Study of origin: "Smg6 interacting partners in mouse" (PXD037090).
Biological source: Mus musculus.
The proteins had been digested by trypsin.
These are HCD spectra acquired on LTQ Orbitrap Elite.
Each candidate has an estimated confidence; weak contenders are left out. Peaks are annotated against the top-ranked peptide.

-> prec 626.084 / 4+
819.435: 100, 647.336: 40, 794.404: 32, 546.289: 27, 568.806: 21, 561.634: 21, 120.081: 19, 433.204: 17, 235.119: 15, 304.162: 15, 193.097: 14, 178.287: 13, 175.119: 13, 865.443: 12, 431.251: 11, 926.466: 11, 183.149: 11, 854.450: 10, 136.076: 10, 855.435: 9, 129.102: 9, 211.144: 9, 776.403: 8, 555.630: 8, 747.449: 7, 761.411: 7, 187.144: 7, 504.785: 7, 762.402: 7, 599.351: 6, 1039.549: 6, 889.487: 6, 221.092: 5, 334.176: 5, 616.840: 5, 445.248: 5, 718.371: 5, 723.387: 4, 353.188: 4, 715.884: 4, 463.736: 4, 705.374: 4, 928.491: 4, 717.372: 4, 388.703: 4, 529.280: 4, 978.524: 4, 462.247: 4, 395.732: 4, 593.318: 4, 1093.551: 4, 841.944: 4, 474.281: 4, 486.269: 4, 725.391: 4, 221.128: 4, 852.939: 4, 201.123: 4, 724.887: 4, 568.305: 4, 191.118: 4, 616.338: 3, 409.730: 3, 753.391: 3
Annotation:
175.119 → y1 +R
304.162 → y2 +E
433.204 → y3 +E
546.289 → y4 +L
647.336 → y5 +T
794.404 → y6 +F
865.443 → y7 +A
978.524 → y8 +L
1093.551 → y9 +D
724.887 → y12^2 +LNK
529.280 → y13^3 +H
841.944 → y14^2 +P
561.634 → y14^3
723.387 → y18^3
221.092 → b2 +GY
334.176 → b3 +L
819.435 → b7
762.402 → b13^2
776.403 → b20^3
388.703 → y6-H2O^2
715.884 → y12-H2O^2
753.391 → b13-H2O^2
193.097 → a2
235.119 → int(PH)
462.247 → int(PHLN)
486.269 → int(LTRD)
120.081 → Imm-F
136.076 → Imm-Y
725.391 → y12^2+i
Match: GYLLTRDPHLNKDLAFTLEER
Confidence: 0.99
Modifications: none | Formula: C112H177N31O34 | Share of listed intensity explained: 64% | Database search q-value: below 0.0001 | From protein: NADP-dependent malic enzyme (Me1, P06801)